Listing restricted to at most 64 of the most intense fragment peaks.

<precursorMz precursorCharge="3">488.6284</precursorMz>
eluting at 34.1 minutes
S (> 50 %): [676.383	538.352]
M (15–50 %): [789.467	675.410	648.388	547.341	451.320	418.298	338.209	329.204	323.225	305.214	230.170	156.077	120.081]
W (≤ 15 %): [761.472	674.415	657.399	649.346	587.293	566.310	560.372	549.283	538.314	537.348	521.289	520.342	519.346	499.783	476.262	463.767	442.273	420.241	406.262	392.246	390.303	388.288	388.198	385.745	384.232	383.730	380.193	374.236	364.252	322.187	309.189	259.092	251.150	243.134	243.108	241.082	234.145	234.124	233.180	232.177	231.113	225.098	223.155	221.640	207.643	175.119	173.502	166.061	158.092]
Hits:
1. (+304.21)-LEELHSK(+304.21) (60%)
2. (+304.21)-IEEIHSK(+304.21) (35%)
Assignments (top candidate): y1 at 451.320, y2 at 538.352, y3 at 675.410, y3^2 at 338.209, b1 at 418.298, b2 at 547.341, b3 at 676.383, b4 at 789.467, b5^2 at 463.767, y2-18 at 520.342, y3-18 at 657.399, y3-18^2 at 329.204, y4-18^2 at 385.745, a1 at 390.303, a2 at 519.346, a3 at 648.388, a4 at 761.472, internal-LH-28 at 223.155, internal-HS at 225.098, internal-EE-18 at 241.082, internal-EL at 243.134, internal-LH at 251.150, internal-EE at 259.092, internal-ELH at 380.193, intact tag at 305.214

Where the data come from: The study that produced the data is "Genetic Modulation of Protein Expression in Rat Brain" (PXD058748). The sample is from Rattus norvegicus. Conditions of this sample: material: whole brain. The protease used was trypsin. Spectra were recorded on Orbitrap Fusion using HCD fragmentation.